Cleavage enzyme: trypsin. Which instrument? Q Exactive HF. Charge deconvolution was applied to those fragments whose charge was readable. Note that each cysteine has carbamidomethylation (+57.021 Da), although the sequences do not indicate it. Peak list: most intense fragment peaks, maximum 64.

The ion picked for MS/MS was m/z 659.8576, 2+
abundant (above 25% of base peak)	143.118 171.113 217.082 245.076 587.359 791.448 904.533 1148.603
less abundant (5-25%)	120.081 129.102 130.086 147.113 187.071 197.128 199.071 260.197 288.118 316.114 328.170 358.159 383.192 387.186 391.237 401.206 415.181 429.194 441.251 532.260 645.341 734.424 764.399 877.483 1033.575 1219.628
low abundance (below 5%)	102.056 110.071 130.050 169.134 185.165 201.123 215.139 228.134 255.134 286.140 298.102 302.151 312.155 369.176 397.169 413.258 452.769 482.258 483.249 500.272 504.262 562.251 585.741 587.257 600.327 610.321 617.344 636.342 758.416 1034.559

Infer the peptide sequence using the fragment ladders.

With m/z 659.8576 and charge 2+, the precursor has a neutral mass of 1317.701 Da.

Beginning at water plus a proton (19.018), read the y ions from the C-terminus:
y1 147.113: +128.095 = K
y2 260.197: +113.084 = L/I
y3 391.237: +131.040 = M
y5 587.359: +196.122 = a mass that would fit P + V
y6 734.424: +147.065 = F
y7 791.448: +57.024 = G
y8 904.533: +113.085 = L/I
y9 1033.575: +129.042 = E
y10 1148.603: +115.028 = tentatively D
y11 1219.628: +71.025 = A
From: last y ion; to: whole peptide (MH+); difference: 99.08 = V

We read the b series from the N-terminus, starting from a proton (1.007):
b2 171.113: +170.106 = a mass that would fit A + V, or G + L/I
b3 286.140: +115.027 = tentatively D
b4 415.181: +129.041 = E

Putting the steps together: VA{115.027}ELGF{196.122}MLK. This is not a full sequence. Any L could be I.

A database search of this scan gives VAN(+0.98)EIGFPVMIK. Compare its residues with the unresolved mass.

115.027 Da is N(+0.98), whose residues add up to 115.027.
196.122 Da is PV, whose residues add up to 196.121.
Calculated mass 1317.700 Da; observed 1317.701 Da.

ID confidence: near certain, 99%
Interpreted peaks: 147.113 -> y_1+, 260.197 -> y_2+, 391.237 -> y_3+, 587.359 -> y_5+, 734.424 -> y_6+, 791.448 -> y_7+, 904.533 -> y_8+, 452.769 -> y_8++, 1033.575 -> y_9+, 1148.603 -> y_10+, 1219.628 -> y_11+, 610.321 -> y_11++, 171.113 -> b_2+, 286.140 -> b_3+, 415.181 -> b_4+, 129.102 -> y_1-H2O+, 130.086 -> y_1-NH3+, 397.169 -> b_4-H2O+, 143.118 -> a_2+, 387.186 -> a_4+, 169.134 -> internal PV-CO, 187.071 -> internal AN(+0.98), 197.128 -> internal PV, 217.082 -> internal N(+0.98)E-CO, 245.076 -> internal N(+0.98)E, 298.102 -> internal AN(+0.98)E-H2O, 302.151 -> internal GFP, 316.114 -> internal AN(+0.98)E, 328.170 -> internal PVM, 358.159 -> internal N(+0.98)EI, 441.251 -> internal PVMI, 102.056 -> imm E, 120.081 -> imm F